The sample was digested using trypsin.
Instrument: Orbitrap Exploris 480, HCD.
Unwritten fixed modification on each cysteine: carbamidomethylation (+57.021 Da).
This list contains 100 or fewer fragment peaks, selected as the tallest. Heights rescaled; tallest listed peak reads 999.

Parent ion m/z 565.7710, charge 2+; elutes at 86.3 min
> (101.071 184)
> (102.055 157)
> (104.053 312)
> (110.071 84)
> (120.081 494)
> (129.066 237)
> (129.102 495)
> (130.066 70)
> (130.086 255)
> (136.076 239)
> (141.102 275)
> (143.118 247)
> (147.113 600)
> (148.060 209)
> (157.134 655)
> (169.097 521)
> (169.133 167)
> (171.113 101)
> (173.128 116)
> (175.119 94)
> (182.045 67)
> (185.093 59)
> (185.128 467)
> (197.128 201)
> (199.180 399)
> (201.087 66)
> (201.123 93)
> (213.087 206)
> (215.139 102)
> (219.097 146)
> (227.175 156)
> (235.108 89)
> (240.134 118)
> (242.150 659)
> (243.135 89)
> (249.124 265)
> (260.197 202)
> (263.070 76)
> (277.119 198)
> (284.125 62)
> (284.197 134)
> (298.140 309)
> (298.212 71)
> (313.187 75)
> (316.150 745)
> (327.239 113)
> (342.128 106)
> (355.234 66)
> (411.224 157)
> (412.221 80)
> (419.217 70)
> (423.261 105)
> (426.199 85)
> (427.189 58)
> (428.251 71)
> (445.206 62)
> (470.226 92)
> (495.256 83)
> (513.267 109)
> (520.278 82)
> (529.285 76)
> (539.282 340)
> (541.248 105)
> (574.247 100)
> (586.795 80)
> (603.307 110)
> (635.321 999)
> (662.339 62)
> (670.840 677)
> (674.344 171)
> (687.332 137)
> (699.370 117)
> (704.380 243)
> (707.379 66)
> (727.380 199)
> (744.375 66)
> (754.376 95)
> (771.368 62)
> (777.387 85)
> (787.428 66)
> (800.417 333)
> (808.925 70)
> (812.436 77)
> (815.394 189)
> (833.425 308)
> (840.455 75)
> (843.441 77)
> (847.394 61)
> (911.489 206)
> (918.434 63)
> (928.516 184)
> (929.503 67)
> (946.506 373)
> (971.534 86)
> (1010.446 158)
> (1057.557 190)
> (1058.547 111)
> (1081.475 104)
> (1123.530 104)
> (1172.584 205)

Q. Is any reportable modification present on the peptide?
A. None.

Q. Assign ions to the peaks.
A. 148.060 y1 +E, 219.097 y2 +A, 316.150 y3 +P, 277.119 b2 +FE, 445.206 b4 +PA, 574.247 b5 +E, 687.332 b6 +L, 815.394 b7 +Q, 201.087 y2-H2O, 298.140 y3-H2O, 426.199 y4-H2O, 539.282 y5-H2O, 249.124 a2, 101.071 immonium Q, 102.055 immonium E, 120.081 immonium F

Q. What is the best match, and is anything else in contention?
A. FEPAELQPAE (0.99)
Apparently also in the isolation window: AGLIAPDEKTFEYIK (3+, m/z 565.64): 129.066 b2, 147.113 y1, 242.150 b3, 260.197 y2, 355.234 b4, 423.261 y3, 699.370 y5, 800.417 y6, 928.516 y7, 1057.557 y8, 1172.584 y9